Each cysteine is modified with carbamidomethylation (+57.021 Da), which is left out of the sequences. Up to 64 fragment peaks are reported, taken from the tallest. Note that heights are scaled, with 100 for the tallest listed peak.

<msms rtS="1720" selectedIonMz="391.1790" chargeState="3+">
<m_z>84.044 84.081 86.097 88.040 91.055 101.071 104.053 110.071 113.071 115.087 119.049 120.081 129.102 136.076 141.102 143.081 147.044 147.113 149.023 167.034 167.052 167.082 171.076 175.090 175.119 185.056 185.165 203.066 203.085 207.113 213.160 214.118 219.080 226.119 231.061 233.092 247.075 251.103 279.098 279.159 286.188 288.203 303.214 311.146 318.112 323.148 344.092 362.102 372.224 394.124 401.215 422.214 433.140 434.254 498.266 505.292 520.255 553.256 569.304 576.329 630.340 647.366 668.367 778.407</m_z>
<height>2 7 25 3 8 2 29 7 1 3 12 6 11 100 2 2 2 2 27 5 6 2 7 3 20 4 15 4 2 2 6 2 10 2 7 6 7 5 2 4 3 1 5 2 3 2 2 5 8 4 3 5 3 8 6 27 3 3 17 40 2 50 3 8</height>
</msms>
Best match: YDDMAAAMKR
Posterior probability: 99%
Other candidates: none close
Modified residues: none; Formula: C48H78N14O16S2; Share of listed intensity explained: 62%; Cleavages seen: 8 of 9; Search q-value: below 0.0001; Observed mass: 1170.515 Da
Marked peaks:
175.119 y1 +R
303.214 y2 +K
434.254 y3 +M
505.292 y4 +A
576.329 y5 +A
647.366 y6 +A
778.407 y7 +M
279.098 b2 +YD
394.124 b3 +D
286.188 y2-NH3
630.340 y6-NH3
251.103 a2
115.087 int AA-CO
143.081 int AA
175.090 int MA-CO
203.066 int DD-CO
203.085 int MA
214.118 int AAA
219.080 int DM-CO
231.061 int DD
247.075 int DM
318.112 int DMA
362.102 int DDM
433.140 int DDMA
84.081 Imm-K-NH3
88.040 Imm-D
104.053 Imm-M
136.076 Imm-Y

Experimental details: Organism: Schistosoma mansoni. Digestion enzyme: trypsin.